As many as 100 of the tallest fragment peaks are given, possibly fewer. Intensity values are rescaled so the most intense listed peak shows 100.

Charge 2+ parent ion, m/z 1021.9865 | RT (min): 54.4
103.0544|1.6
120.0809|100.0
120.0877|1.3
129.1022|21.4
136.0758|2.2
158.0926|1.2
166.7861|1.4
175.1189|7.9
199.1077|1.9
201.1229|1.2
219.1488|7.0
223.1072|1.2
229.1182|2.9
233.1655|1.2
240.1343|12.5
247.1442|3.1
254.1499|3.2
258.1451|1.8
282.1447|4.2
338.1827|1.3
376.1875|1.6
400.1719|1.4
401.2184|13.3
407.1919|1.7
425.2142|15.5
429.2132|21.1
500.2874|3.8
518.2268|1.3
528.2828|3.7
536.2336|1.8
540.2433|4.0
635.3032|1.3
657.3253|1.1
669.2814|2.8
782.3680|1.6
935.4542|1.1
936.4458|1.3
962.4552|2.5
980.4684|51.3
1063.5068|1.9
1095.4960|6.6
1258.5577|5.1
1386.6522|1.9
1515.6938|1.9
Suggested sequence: (-17.03)-QGIFVEKYDPTIEDSYR
Confidence: 0.99
Monoisotopic mass: 2041.9633 Da; Precursor error: -2.4 ppm; Cleavages seen: 13 of 16; Observed mass: 2041.958 Da
Annotation: immonium F at 120.0809; immonium Y at 136.0758; y1-NH3 at 158.0926; y1 at 175.1189; internal-PT at 199.1077; internal-VE-CO at 201.1229; internal-FV-CO at 219.1488; internal-VE at 229.1182; internal-EK-H2O at 240.1343; internal-FV at 247.1442; a3 at 254.1499; internal-EK at 258.1451; b3 at 282.1447; y2 at 338.1827; internal-FVE at 376.1875; a4 at 401.2184; internal-KYD at 407.1919; y3 at 425.2142; b4 at 429.2132; a5 at 500.2874; b5 at 528.2828; internal-EKYD at 536.2336; y4 at 540.2433; b6 at 657.3253; y5 at 669.2814; y6 at 782.3680; y8-H2O at 962.4552; y8 at 980.4684; b9 at 1063.5068; y9 at 1095.4960; y10 at 1258.5577; y11 at 1386.6522; y12 at 1515.6938

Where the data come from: Taxonomy: Homo sapiens. Fragmentation: HCD.